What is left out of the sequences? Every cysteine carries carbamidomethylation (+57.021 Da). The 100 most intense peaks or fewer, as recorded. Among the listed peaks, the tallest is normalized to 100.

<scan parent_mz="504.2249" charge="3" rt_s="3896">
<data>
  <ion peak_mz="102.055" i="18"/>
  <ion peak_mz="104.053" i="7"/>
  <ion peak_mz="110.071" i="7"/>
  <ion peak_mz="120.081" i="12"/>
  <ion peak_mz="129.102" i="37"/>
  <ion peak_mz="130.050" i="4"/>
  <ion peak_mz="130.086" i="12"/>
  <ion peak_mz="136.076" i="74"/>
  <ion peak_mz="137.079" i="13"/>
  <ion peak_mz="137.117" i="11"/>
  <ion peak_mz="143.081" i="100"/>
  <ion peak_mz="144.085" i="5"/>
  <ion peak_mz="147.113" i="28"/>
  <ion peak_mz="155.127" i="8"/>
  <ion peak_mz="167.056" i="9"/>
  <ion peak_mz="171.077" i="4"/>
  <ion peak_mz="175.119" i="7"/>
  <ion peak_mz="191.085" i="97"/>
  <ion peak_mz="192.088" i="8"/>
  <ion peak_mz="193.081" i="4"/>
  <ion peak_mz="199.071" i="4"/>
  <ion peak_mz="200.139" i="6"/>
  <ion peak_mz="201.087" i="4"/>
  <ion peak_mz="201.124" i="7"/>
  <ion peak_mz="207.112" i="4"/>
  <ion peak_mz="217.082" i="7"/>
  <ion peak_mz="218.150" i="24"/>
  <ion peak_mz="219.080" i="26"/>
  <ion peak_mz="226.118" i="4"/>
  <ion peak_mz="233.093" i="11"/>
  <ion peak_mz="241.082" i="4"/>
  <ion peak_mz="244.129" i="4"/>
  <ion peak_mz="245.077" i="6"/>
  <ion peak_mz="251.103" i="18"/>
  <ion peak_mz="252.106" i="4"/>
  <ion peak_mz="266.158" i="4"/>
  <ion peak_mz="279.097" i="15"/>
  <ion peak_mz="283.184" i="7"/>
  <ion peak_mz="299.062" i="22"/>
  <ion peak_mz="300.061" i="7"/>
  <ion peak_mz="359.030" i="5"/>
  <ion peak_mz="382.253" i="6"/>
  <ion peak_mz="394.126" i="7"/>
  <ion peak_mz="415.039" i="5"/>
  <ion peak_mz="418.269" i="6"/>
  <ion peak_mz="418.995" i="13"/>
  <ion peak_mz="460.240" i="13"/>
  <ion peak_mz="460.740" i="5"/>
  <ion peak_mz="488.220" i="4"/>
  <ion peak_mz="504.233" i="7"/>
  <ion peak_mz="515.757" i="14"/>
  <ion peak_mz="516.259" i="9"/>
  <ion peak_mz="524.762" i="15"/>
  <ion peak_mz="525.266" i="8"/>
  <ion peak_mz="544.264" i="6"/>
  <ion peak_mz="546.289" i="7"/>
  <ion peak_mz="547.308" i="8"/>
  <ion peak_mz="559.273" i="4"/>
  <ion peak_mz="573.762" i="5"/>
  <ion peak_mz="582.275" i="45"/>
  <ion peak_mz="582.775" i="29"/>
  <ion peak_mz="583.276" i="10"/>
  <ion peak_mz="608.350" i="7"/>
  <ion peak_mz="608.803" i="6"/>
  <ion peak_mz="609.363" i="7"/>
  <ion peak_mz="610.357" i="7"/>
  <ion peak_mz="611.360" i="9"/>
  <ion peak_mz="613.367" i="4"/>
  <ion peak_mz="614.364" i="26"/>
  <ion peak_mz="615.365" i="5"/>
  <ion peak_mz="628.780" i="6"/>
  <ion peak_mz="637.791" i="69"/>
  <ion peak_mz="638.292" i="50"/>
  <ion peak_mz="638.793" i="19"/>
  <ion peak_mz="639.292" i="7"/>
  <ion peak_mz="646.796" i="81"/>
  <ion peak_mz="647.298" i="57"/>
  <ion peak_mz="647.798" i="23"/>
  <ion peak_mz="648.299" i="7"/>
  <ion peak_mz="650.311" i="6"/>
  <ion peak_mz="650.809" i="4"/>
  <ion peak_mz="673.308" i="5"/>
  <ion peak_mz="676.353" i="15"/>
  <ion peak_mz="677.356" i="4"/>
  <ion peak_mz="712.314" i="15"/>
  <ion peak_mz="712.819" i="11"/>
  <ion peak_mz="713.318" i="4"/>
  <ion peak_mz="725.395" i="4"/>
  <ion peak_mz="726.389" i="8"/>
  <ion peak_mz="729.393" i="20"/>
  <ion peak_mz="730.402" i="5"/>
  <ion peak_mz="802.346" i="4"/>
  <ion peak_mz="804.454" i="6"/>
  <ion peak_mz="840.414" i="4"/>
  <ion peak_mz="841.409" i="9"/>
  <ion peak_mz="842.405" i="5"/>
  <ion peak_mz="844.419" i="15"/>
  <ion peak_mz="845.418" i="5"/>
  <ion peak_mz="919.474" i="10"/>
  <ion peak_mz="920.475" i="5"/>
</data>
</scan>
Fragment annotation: 147.113 (y1), 218.150 (y2), 418.269 (y4), 547.308 (y5), 676.353 (y6), 804.454 (y7), 919.474 (y8), 460.240 (y8(2+)), 524.762 (y9(2+)), 582.275 (y10(2+)), 646.796 (y11(2+)), 712.314 (y12(2+)), 219.080 (b2), 129.102 (y1-H2O), 130.086 (y1-NH3), 200.139 (y2-H2O), 201.124 (y2-NH3), 515.757 (y9-H2O(2+)), 573.762 (y10-NH3(2+)), 637.791 (y11-H2O(2+)), 191.085 (a2), 217.082 (internal EN[Deamidated]-CO), 244.129 (internal DK), 245.077 (internal EN[Deamidated]), 102.055 (immonium E), 104.053 (immonium M), 192.088 (a2 iso1), 460.740 (y8(2+) iso1), 516.259 (y9-H2O(2+) iso1), 525.266 (y9(2+) iso1), 582.775 (y10(2+) iso1), 583.276 (y10(2+) iso2), 638.292 (y11-H2O(2+) iso1), 638.793 (y11-H2O(2+) iso2), 639.292 (y11-H2O(2+) iso3), 647.298 (y11(2+) iso1), 647.798 (y11(2+) iso2), 648.299 (y11(2+) iso3), 677.356 (y6 iso1), 712.819 (y12(2+) iso1), 713.318 (y12(2+) iso2), 920.475 (y8 iso1)
Top candidate: SMEN[Deamidated]EDKEETVAK
Match confidence: 99%
Modifications: deamidation on N4
Elemental formula: C60H99N15O28S
Monoisotopic mass: 1509.6505 Da
Backbone bonds with an ion: 11 of 12
From protein: Microtubule-actin cross-linking factor 1, isoforms 1/2/3/4/5 (MACF1, Q9UPN3)
Residues: 1035-1047
Residues the ladder does not order: T10-V11

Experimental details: Source organism: Homo sapiens. Sample details: material: prostate tissue, FFPE radical prostatectomy; extract: whole cell protein extract, FASP digest; method: super-SILAC spike-in, SAX fractionation, Q Exactive. Digestion: trypsin. Acquired with HCD fragmentation.